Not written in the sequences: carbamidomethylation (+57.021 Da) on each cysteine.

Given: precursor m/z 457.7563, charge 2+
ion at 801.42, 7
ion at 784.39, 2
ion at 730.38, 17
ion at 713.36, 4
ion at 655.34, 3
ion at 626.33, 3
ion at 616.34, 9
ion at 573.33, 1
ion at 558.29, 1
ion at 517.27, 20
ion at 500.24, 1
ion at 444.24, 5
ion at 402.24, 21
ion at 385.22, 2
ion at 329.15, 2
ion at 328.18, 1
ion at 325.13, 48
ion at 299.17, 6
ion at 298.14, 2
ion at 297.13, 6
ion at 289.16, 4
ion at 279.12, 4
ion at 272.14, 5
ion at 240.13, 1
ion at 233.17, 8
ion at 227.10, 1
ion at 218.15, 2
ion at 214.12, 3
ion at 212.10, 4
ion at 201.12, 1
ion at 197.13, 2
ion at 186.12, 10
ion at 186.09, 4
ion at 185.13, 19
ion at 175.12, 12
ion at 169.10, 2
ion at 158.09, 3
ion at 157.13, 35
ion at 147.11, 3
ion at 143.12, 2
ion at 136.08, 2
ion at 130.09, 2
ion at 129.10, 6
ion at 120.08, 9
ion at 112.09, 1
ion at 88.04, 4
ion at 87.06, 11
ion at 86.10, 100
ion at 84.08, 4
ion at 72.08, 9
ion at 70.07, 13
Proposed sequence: LANVDLNR (confidence 99%)
PTMs: none | Elemental formula: C38H67N13O13 | Calculated monoisotopic mass: 913.4981 Da | Mass error: -0.1 ppm | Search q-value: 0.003 | Residues the ladder does not order: none
Assigned peaks: imm(V) at 72.08 | imm(L/I) at 86.10 | imm(N) at 87.06 | imm(D) at 88.04 | imm(R-NH3) at 112.09 | a2 at 157.13 | y1-NH3 at 158.09 | y1 at 175.12 | b2 at 185.13 | internal AN at 186.09 | internal NV-CO at 186.12 | internal NV at 214.12 | y2-NH3 at 272.14 | y2 at 289.16 | b3 at 299.17 | internal NVD at 329.15 | y3-NH3 at 385.22 | y3 at 402.24 | y4-NH3 at 500.24 | y4 at 517.27 | y5 at 616.34 | y6-NH3 at 713.36 | y6 at 730.38 | y7-NH3 at 784.39 | y7 at 801.42

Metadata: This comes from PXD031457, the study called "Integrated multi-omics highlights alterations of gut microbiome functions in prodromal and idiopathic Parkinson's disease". Multi-omics study (metagenomics, metatranscriptomics, metabolomics and metaproteomics) of fecal microbiomes from people with Parkinson's disease, people with idiopathic REM sleep behaviour disorder (a prodrome of Parkinson's disease) and healthy controls. These runs are label-free metaproteomics of stool samples, aimed at functional differences of the gut microbiome between the groups. Digestion protease: trypsin. Which instrument? Q Exactive HF.